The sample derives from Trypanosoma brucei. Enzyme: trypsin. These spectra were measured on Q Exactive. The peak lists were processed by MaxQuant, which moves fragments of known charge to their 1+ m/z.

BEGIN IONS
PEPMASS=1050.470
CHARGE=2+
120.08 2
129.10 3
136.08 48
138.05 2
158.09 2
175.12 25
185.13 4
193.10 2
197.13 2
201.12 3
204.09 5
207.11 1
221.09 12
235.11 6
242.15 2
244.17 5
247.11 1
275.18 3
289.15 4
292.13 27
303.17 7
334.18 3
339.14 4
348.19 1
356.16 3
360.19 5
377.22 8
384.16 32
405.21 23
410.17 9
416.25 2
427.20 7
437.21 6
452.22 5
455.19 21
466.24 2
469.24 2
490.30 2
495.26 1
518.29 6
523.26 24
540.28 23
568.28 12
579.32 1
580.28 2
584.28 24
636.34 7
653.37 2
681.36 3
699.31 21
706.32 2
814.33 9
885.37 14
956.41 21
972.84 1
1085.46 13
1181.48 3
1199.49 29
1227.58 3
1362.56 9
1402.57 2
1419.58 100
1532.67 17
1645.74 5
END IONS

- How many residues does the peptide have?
  18 amino acid residues.

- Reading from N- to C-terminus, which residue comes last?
  R (arginine).

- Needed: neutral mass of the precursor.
  2098.925 Da [(m/z − 1.00728) × 2].

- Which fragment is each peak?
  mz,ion
175.12,y1 +R
437.21,y3 +FD
584.28,y4 +F
699.31,y5 +D
814.33,y6 +D
885.37,y7 +A
956.41,y8 +A
1085.46,y9 +E
1199.49,y10 +N
1362.56,y11 +Y
1419.58,y12 +G
1532.67,y13 +L
1645.74,y14 +L
221.09,b2 +YG
384.16,b3 +Y
455.19,b4 +A
568.28,b5 +L
681.36,b6 +L
158.09,y1-17
1181.48,y10-18
193.10,a2
356.16,a3
427.20,a4
540.28,a5
653.37,a6
185.13,AL internal
207.11,YA-28 internal
235.11,YA internal
292.13,GYA internal
334.18,LGY internal
348.19,YAL internal
405.21,GYAL internal
410.17,DFF internal
120.08,immonium F
136.08,immonium Y

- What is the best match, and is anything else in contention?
  YGYALLGYNEAADDFFDR, probability 99%

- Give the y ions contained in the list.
  y1, y3, y4, y5, y6, y7, y8, y9, y10, y11, y12, y13 and y14.

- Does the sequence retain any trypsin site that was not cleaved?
  Missed sites: 0.

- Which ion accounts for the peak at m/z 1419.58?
  You are looking at y12 at m/z 1419.58, which corresponds to the last 12 residues (GYNEAADDFFDR), charge 1+.

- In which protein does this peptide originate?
  Flagellar attachment zone protein 1 conserved domain-containing protein (Tb09.160.1160, Q38FS0), residues 635 to 652.